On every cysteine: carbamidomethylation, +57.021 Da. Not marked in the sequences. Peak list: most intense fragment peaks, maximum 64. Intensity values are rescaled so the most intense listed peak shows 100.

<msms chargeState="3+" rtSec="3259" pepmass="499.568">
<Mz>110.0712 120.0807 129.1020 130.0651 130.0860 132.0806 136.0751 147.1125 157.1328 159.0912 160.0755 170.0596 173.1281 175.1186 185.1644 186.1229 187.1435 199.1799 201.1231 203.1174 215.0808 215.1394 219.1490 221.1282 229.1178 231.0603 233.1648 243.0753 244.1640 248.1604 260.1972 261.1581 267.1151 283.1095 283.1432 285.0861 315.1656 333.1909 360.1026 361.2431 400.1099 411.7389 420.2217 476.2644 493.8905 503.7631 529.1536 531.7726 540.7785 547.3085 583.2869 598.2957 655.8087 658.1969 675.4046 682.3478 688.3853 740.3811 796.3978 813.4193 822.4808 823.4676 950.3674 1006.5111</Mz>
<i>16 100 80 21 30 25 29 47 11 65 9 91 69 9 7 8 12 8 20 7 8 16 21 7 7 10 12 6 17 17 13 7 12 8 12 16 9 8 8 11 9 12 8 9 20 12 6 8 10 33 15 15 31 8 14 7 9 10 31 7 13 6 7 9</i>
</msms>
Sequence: WDDEEFKADLTK (99%)
Mods: none
Formula: C67H97N15O24
Monoisotopic mass: 1495.6831 Da
Protein: Enolase-phosphatase E1 (A0A7M7Q3N3)
Residues: 53-64
Protein's organism: Nasonia vitripennis
Labelled peaks: 120.0807: Imm-F, 129.1020: y1-H2O, 159.0912: Imm-W, 147.1125: y1, 547.3085: y5, 655.8087: y11²⁺, 130.0860: y1-NH3, 493.8905: parent-NH3³⁺, 248.1604: y2, 598.2957: y10²⁺, 675.4046: y6, 411.7389: y7²⁺, 361.2431: y3, 540.7785: y9²⁺, 360.1026: internal DDE, 531.7726: y9-H2O²⁺
Likely co-fragmented peptide: SLNVYSWK (2+, m/z 498.76): 201.1231: b2, 315.1656: b3, 333.1909: y2, 420.2217: y3, 583.2869: y4, 796.3978: y6

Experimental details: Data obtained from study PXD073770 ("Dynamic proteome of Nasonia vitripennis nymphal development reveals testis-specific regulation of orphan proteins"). Species sampled: Nasonia vitripennis. The protease here was trypsin. The mass spectrometer was Q Exactive HF.